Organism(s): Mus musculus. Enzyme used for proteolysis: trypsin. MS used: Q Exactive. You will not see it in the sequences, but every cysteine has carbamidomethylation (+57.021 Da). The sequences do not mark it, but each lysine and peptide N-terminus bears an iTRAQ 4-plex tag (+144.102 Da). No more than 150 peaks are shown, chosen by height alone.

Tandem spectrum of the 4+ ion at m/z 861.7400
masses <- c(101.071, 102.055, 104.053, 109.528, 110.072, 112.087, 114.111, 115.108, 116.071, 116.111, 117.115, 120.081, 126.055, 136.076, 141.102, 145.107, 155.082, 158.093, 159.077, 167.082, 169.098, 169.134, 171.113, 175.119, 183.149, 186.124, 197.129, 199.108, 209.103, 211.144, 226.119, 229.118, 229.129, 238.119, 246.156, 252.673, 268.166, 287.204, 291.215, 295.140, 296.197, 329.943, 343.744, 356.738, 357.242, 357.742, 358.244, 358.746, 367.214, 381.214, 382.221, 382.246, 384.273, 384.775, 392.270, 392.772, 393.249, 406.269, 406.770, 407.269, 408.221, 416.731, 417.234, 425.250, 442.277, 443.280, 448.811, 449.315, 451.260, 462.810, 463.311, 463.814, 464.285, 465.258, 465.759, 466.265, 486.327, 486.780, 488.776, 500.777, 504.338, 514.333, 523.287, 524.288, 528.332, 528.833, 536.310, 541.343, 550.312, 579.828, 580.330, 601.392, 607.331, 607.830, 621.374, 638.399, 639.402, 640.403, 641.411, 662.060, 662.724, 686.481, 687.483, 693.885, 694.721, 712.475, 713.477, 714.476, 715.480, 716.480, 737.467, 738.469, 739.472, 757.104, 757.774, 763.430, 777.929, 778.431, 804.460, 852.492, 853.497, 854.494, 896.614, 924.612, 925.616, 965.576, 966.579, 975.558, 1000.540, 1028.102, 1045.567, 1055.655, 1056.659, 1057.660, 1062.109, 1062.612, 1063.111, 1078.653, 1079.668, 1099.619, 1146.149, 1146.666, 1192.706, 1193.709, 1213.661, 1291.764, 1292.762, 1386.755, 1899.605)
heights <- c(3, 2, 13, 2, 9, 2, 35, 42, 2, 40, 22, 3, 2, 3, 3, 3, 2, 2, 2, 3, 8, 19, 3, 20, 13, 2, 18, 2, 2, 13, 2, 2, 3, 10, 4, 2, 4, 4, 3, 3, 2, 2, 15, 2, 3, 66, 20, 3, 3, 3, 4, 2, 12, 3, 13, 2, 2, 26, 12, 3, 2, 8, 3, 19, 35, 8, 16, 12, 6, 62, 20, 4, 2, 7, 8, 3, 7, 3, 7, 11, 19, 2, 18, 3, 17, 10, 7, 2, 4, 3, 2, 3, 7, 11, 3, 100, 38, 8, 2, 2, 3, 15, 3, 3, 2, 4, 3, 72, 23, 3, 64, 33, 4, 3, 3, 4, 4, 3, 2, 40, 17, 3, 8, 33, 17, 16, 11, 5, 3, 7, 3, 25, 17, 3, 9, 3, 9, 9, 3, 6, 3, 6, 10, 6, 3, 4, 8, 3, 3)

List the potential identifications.
SKPIPIMPAS[Phospho]PQKGHAVNLLDVPVPVAR
Certainty: 99%
Not ruled out: n/a

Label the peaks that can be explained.
638.399 y6, 714.476 b4, 357.742 b4^2+, 737.467 y7, 462.810 b6^2+, 115.108 reporter ion, 116.111 reporter ion, 852.492 y8, 639.402 y6 isotope, 442.277 y4, 114.111 reporter ion, 738.469 y7 isotope, 924.612 b6, 406.269 b5^2+, 1055.655 b7, 715.480 b4 isotope, 117.115 reporter ion, 175.119 y1, 358.244 b4^2+ isotope, 463.311 b6^2+ isotope, 504.338 b2, 425.250 y4-NH3, 169.134 VP-CO internal, 197.129 VP internal, 853.497 y8 isotope, 1056.659 b7 isotope, 925.616 b6 isotope, 528.332 b7^2+, 965.576 y9, 686.481 a4, 104.053 Imm-M, 183.149 PI-CO internal, 211.144 PI internal, 406.770 b5^2+ isotope, 966.579 y9 isotope, 528.833 b7^2+ isotope, 1192.706 y11, 110.072 Imm-H, 1062.109 y19-H3PO4^2+, 1078.653 y10, 169.098 PA internal, 1292.762 b10-H3PO4, 443.280 y4 isotope, 640.403 y6 2nd isotope, 896.614 a6, 486.327 b2-H2O, 1028.102 b16-H3PO4^2+, 1193.709 y11 isotope, 246.156 y2, 1291.764 y12, 739.472 y7 2nd isotope, 268.166 PVA internal, 463.814 b6^2+ 2nd isotope, 763.430 PQKGHA internal, 101.071 Imm-Q, 229.129 y2-NH3, 716.480 b4 2nd isotope, 687.483 a4 isotope, 407.269 b5^2+ 2nd isotope, 1057.660 b7 2nd isotope, 358.746 b4^2+ 2nd isotope, 621.374 y6-NH3, 171.113 AV internal, 1146.149 y21-H3PO4^2+, 601.392 b3, 1062.612 y19-H3PO4^2+ isotope, 854.494 y8 2nd isotope, 141.102 PA-CO internal, 209.103 HA internal, 158.093 y1-NH3, 694.721 b15^3+, 541.343 y5, 252.673 b2^2+, 641.411 y6 3rd isotope, 112.087 Imm-R-NH3, 464.285 PVPVA internal, 393.249 VPVP internal, 226.119 PQ internal, 229.118 LD internal, 296.197 VPV internal

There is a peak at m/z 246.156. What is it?
At m/z 246.156 the ion is y2, which denotes the last 2 residues (AR), charge 1+.

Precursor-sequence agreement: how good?
m/z (calc) = 861.7386; error = +1.6 ppm.

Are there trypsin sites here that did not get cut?
No cut occurred after K13, so the count is 1.